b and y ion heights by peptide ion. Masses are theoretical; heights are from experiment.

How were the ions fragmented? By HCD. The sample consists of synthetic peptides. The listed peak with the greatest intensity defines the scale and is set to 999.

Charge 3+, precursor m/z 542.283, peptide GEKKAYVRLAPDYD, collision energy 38
134.04 999 y1
187.07 80 b2
297.11 290 y2
315.17 50 b3
443.26 90 b4
466.77 110 b8++
509.19 40 y4
514.30 150 b5
523.31 80 b9++
558.83 609 b10++
607.36 20 b11++
664.87 689 b12++
677.36 30 b6
746.40 30 b13++
776.43 10 b7
932.53 20 b8
1045.62 10 b9
1116.65 40 b10
1328.73 40 b12

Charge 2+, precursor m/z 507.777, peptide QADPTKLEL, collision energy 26
132.10 519 y1
200.10 300 b2
261.14 130 y2
315.13 200 b3
350.72 779 y6++
374.23 70 y3
408.23 90 y7++
442.23 260 b8++
502.32 130 y4
513.23 30 b5
603.37 150 y5
641.33 40 b6
700.42 999 y6
754.41 80 b7
815.45 450 y7
883.45 160 b8
886.49 130 y8

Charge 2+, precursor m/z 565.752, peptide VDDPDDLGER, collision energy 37
175.12 380 y1
215.10 170 b2
304.16 50 y2
330.13 70 b3
361.18 180 y3
401.19 180 y7++
474.27 460 y4
589.29 370 y5
704.32 280 y6
801.37 999 y7
916.40 170 y8
1031.43 150 y9

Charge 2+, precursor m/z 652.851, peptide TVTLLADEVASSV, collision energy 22
118.09 161 y1
201.12 677 b2
205.12 999 y2
292.15 500 y3
302.17 210 b3
363.19 242 y4
415.26 226 b4
528.34 290 b5
591.30 97 y6
599.38 322 b6
706.33 193 y7
714.40 129 b7
777.36 306 y8
843.45 290 b8
890.45 210 y9
942.51 290 b9
1003.53 81 y10
1013.55 322 b10
1100.58 145 b11
1104.58 113 y11

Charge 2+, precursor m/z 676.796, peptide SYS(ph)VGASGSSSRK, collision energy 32
147.11 100 y1
251.10 190 b2
303.21 10 y2
354.69 30 y7++
390.20 220 y8++
390.25 20 y3
418.10 100 b3
418.71 130 y9++
468.25 140 y10++
551.75 80 y11++
564.31 70 y5
621.33 240 y6
708.36 529 y7
779.40 210 y8
836.42 999 y9
935.49 220 y10
1102.49 30 y11

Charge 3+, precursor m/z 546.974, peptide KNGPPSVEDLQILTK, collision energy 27
147.11 200 y1
243.15 40 b2
247.64 80 b5++
248.16 490 y2
291.16 70 b6++
300.17 50 b3
301.70 30 y5++
340.69 60 b7++
358.24 90 y6++
361.24 380 y3
397.22 170 b4
405.21 90 b8++
415.75 40 y7++
462.72 110 b9++
474.33 430 y4
480.27 50 y8++
494.27 30 b5
519.27 90 b10++
529.81 60 y9++
581.30 939 b6
583.30 110 b11++
602.39 629 y5
621.85 40 y11++
639.84 80 b12++
670.38 50 y12++
680.37 649 b7
696.38 20 b13++
698.89 20 y13++
715.47 370 y6
746.90 30 b14++
809.42 130 b8
830.50 999 y7
924.44 270 b9
959.54 919 y8
1037.53 60 b10
1058.61 70 y9
1145.64 40 y10
1165.58 50 b11
1242.69 10 y11
1278.67 10 b12